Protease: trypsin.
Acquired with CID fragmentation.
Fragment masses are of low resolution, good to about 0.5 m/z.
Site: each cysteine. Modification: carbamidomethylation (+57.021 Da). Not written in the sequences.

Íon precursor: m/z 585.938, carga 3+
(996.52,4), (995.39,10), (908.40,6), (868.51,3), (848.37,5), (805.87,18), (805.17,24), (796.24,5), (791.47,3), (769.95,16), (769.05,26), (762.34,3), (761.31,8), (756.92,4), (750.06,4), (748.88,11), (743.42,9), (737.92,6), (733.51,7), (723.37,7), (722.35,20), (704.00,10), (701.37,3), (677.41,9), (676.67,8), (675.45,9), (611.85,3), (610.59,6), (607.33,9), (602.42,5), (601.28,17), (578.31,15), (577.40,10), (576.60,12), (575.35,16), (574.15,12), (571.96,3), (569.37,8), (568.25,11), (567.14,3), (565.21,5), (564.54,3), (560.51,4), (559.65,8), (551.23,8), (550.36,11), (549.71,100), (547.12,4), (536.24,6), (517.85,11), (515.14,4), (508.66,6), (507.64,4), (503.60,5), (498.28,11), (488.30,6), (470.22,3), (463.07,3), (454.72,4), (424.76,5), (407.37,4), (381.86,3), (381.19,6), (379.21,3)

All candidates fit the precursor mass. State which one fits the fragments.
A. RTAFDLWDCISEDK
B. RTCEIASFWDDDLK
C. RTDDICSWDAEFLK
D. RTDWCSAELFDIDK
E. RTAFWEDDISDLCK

C
Matched ions (b and y): 4 for A, 6 for B, 22 for C, 6 for D and 4 for E.

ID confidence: very strong, 99%
What each peak is: 722.35 (y(6)); 601.28 (b(5)); 575.35 (b(9)++); 578.31 (y(9)++); 498.28 (y(8)++); 748.88 (b(12)++); 517.85 (b(8)++); 995.39 (y(8)); 675.45 (b(11)++); 607.33 (y(5)); 761.31 (b(6)); 723.37 (y(6) 13C); 908.40 (y(7)); 488.30 (b(4)); 536.24 (y(4)); 848.37 (b(7)); 424.76 (b(7)++); 602.42 (b(5) 13C); 407.37 (y(3)); 996.52 (y(8) 13C); 454.72 (y(7)++); 762.34 (b(6) 13C); 470.22 (b(4)-H2O)